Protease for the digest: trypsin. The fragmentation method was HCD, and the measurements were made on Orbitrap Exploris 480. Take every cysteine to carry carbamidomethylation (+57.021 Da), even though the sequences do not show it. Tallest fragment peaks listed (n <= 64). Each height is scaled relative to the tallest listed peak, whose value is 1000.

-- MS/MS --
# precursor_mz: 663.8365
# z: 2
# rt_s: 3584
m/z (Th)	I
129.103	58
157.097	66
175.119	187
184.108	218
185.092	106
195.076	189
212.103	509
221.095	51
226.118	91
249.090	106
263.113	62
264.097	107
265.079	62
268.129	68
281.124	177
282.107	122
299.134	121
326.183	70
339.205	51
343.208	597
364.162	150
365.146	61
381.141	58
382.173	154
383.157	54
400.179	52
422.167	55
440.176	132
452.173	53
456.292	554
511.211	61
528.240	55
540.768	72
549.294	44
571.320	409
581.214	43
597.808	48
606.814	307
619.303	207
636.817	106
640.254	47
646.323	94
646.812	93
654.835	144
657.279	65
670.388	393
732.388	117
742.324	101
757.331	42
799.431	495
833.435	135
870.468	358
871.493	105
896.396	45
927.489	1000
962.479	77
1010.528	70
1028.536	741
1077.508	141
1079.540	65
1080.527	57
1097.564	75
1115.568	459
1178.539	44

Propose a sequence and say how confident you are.
NPSTGAEVDIPAR (confidence 0.99)

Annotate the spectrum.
{"y(9)": 927.489, "y(10)": 1028.536, "y(3)": 343.208, "y(4)": 456.292, "b(2)": 212.103, "y(7)": 799.431, "y(11)": 1115.568, "y(5)": 571.320, "y(6)": 670.388, "y(8)": 870.468, "y(12)++": 606.814, "a(2)": 184.108, "b(2)-NH3": 195.076, "y(1)": 175.119, "b(3)-H2O": 281.124, "b(4)-H2O": 382.173, "parent-H2O++": 654.835, "b(5)-NH3": 440.176, "b(3)-NH3": 282.107, "b(3)": 299.134, "internal-PS": 185.092, "y(11)-H2O": 1097.564, "y(3)-NH3": 326.183, "y(10)-H2O": 1010.528, "internal-PS-CO": 157.097, "b(7)": 657.279, "b(6)-NH3": 511.211, "b(6)": 528.240, "b(4)-NH3": 383.157, "b(4)": 400.179, "y(12)-H2O++": 597.808, "b(7)-NH3": 640.254}
Likely co-fragmented peptide: M[Oxidation]TDETISEIDR, charge 2, m/z 663.30; its peaks: b(2) 249.090, y(5) 619.303, y(6) 732.388, y(7) 833.435, y(8) 962.479, y(9) 1077.508